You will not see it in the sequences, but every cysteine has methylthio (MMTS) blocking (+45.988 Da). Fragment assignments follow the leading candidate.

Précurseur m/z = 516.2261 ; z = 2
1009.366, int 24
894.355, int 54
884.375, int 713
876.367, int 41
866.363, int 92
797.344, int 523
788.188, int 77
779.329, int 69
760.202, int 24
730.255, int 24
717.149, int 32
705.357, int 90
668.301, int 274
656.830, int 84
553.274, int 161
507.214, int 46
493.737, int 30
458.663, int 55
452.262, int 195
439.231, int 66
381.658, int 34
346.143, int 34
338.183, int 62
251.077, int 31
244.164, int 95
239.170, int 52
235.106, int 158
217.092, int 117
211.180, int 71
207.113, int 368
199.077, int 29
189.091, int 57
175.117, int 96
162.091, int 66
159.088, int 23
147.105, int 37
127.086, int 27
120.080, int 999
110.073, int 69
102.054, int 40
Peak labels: 175.117 [y1], 338.183 [y2], 439.231 [y3], 553.274 [y4], 668.301 [y5], 797.344 [y6], 884.375 [y7], 235.106 [b2], 779.329 [y6-H2O], 866.363 [y7-H2O], 346.143 [b3-H2O], 207.113 [a2], 102.054 [imm(E)], 120.080 [imm(F)]
Likeliest peptide: FSEDNTYR, 0.99
Modified residues: none | Calculated monoisotopic mass: 1030.4356 Da | Precursor mass error: +2.0 ppm | Bond coverage: 7 of 7 | From protein: Transforming growth factor beta mimic 9 (A0A2P1IQ82) | Species: Heligmosomoides polygyrus | Neutral mass: 1030.438 Da | Residues the ladder does not order: none

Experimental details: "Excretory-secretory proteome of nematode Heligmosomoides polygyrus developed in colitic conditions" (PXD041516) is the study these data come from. The specimen is from Heligmosomoides polygyrus bakeri. Experimental condition: material: excretory-secretory products; time: L4 stage (6 days post infection). Protease: trypsin. MS instrument: LTQ Orbitrap Elite.